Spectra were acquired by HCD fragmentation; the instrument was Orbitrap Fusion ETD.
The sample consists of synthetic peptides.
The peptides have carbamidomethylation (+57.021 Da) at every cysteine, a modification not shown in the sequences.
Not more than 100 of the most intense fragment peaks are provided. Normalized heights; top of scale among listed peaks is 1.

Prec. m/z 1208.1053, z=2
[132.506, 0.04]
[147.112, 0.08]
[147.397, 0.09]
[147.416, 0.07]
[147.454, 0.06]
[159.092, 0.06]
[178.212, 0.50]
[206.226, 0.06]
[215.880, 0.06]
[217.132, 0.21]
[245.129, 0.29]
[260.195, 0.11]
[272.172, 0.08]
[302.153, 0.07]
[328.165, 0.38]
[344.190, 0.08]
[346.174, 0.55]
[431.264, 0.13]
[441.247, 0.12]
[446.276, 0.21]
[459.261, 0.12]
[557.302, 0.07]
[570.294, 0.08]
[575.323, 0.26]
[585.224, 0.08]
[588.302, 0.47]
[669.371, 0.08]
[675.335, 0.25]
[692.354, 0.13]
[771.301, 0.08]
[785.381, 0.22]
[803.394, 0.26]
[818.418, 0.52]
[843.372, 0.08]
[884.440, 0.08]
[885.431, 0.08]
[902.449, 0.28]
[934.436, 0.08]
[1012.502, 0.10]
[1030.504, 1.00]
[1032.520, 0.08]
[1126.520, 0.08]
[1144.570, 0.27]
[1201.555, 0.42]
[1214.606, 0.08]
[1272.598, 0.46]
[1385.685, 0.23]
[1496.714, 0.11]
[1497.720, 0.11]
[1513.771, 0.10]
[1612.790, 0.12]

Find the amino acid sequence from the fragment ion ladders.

The neutral mass of the precursor (m/z 1208.1053, 2+) is 2414.196 Da.

y ladder, starting at 19.018 for water plus a proton, read from the C-terminus:
y1 147.112: +128.094 = K
y2 260.195: +113.083 = L/I
y3 446.276: +186.081 = W
y4 575.323: +129.047 = E
y6 818.418: +243.095 = maybe D + Q, or E + N, or G + W; order not shown
y ion 1201.555: +383.137 = an unresolved gap
y ion 1272.598: +71.043 = A
y ion 1612.790: +340.192 = an unresolved gap
The whole peptide (MH+) lies 802.41 above the last y ion, matching an unresolved gap

From the N-terminus, the b series, with one proton (1.007) as its origin:
b2 245.129: +244.122 = maybe F + P, or L/I + M; order not shown
b3 346.174: +101.045 = T
b4 459.261: +113.087 = L/I
b5 588.302: +129.041 = E
b6 675.335: +87.033 = S
b7 803.394: +128.059 = Q
b8 902.449: +99.055 = V
b9 1030.504: +128.055 = Q
b ion 1385.685: +355.181 = an unresolved gap

The complement of y 1272.598 lies 113.11 from b 1030.504: L/I
The complement of y 1201.555 lies 171.03 from b 1385.685: an unresolved gap
The complement of y 818.418 lies 212.11 from b 1385.685: an unresolved gap

Sequence with mass gaps: [244.122 Da]TLESQVQLA[171.03 Da][212.11 Da][243.095 Da]EWLK. Read L as L or I.

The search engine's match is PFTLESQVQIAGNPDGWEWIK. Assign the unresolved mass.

The gap of 244.122 is PF, calculated 244.121.
The gap of 171.03 is GN, calculated 171.064.
The gap of 212.11 is PD, calculated 212.080.
The gap of 243.095 is GW, calculated 243.101.
Calculated mass 2414.191 Da; observed 2414.196 Da.

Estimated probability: 99%
Labelled peaks:
mz,ion
1030.50,b9
346.17,b3
818.42,y6
588.30,b5
1272.60,y11
1201.56,y10
328.17,b3-H2O
245.13,b2
902.45,b8
1144.57,y9
803.39,b7
575.32,y4
675.34,b6
1385.69,b13
785.38,b7-H2O
217.13,a2
446.28,y3
431.26,a4
459.26,b4
441.25,b4-H2O
1612.79,y14
1497.72,y13-NH3 13C
260.20,y2
1496.71,y13-NH3
1513.77,y13
1012.50,b9-H2O
147.11,y1
1126.52,y9-H2O
884.44,b8-H2O
771.30,int. PDGWEW
585.22,int. PDGWE
885.43,b8-NH3
570.29,b5-H2O
557.30,y4-H2O
159.09,immonium W